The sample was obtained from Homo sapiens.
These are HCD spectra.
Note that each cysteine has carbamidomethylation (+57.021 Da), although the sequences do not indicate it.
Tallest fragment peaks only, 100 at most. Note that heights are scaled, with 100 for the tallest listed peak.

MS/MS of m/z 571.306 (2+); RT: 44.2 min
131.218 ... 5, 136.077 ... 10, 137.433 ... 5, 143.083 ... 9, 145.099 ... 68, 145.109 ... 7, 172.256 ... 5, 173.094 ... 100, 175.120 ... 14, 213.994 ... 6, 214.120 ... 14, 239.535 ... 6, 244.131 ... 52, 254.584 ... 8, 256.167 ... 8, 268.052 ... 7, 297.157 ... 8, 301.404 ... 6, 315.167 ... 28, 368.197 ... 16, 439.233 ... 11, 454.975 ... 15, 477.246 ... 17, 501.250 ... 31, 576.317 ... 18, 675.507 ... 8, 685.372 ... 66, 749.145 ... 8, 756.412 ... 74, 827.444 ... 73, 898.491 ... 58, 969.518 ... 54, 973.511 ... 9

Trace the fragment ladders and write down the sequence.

The uncharged mass of the precursor at m/z 571.306 (2+) is 1140.597 Da.

y ions in order from the C-terminus, measured from water plus a proton (19.018):
y1 175.120: +156.102 = R
y3 501.250: +326.130 = tentatively Y + Y
y5 685.372: +184.122 = a gap (could be A + L/I, in either order)
y6 756.412: +71.040 = A
y7 827.444: +71.032 = A
y8 898.491: +71.047 = A
y9 969.518: +71.027 = A
Last y -> MH+ (whole peptide): 172.09 = a gap (could be A + T, in either order)

Here is the b series, read from the N-terminus and starting from a proton (1.007):
b2 173.094: +172.087 = a gap (could be A + T, in either order)
b3 244.131: +71.037 = A
b4 315.167: +71.036 = A

The steps fix [gap 172.087]AAAA[gap 184.122][gap 326.130]R, where a mass stands for residues that they leave open.

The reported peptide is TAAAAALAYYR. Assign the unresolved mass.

172.087: TA, 172.085 by calculation
184.122: LA, 184.121 by calculation
326.130: YY, 326.127 by calculation
Total: 1140.593 Da calculated, 1140.597 Da from the precursor.

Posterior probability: 99%
Fragment annotation: 136.08 is Imm-Y, 143.08 is AA internal, 145.10 is a2, 173.09 is b2, 175.12 is y1, 214.12 is AAA internal, 244.13 is b3, 256.17 is AAL internal, 297.16 is b4-H2O, 315.17 is b4, 368.20 is b5-H2O, 439.23 is b6-H2O, 501.25 is y3, 685.37 is y5, 756.41 is y6, 827.44 is y7, 898.49 is y8, 969.52 is y9